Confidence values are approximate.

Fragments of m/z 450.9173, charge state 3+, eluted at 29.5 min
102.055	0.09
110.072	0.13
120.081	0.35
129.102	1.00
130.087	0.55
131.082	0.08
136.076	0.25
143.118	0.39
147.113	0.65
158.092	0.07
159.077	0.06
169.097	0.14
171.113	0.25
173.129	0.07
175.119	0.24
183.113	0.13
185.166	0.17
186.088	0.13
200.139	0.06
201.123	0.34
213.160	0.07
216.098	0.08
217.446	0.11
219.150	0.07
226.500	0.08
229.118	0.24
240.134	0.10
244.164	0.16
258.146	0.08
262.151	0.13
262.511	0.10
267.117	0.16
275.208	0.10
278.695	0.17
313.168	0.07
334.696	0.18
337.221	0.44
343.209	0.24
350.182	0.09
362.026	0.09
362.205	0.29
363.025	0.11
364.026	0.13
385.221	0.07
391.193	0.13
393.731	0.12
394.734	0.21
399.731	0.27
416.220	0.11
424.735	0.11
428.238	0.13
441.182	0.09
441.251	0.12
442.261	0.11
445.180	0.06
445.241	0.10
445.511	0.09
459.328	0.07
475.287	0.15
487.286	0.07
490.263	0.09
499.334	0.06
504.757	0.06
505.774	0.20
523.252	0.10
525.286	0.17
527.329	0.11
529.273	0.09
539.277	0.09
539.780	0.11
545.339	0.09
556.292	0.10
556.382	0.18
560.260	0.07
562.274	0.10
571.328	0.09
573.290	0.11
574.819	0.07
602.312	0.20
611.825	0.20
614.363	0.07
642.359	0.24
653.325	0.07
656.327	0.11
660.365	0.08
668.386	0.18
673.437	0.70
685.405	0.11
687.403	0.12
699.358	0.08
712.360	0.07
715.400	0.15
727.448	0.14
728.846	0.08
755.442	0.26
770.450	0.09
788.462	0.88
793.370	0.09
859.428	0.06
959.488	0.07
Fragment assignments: y1 at 147.113; y4 at 362.205; y5 at 475.287; y11(2+) at 611.825; b4 at 527.329; b5 at 642.359; y1-H2O at 129.102; y1-NH3 at 130.087; y2-H2O at 200.139; y2-NH3 at 201.123; b5-NH3(2+) at 313.168; b6-NH3 at 712.360; b7-NH3 at 859.428; a4 at 499.334; a5 at 614.363; precursor-NH3(3+) at 445.241; immonium E at 102.055; immonium F at 120.081
ID: KLREDSFLGSAK
Estimated probability: 99%
Also possible: -
Elemental formula: C59H99N17O19 | Theoretical neutral mass: 1349.7303 Da | Error: -0.2 ppm | Intensity explained: 27% | Bonds covered: 6 of 11 | Protein: HMG box transcription factor BBX (Bbx, Q8VBW5) | Stretches of unproven order: L2-E4, S6-F7, G9-A11

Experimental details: Taxonomy: Mus musculus. Sample conditions: strain: NRAS-mutated mouse melanoma cells; material: cultured melanoma cells; medium: HAM F-12 with 10% fetal bovine serum; extract: anti-ARAF immunoprecipitation, on-bead tryptic digest. The peptides result from digestion with trypsin. Setup: Q Exactive HF-X, HCD.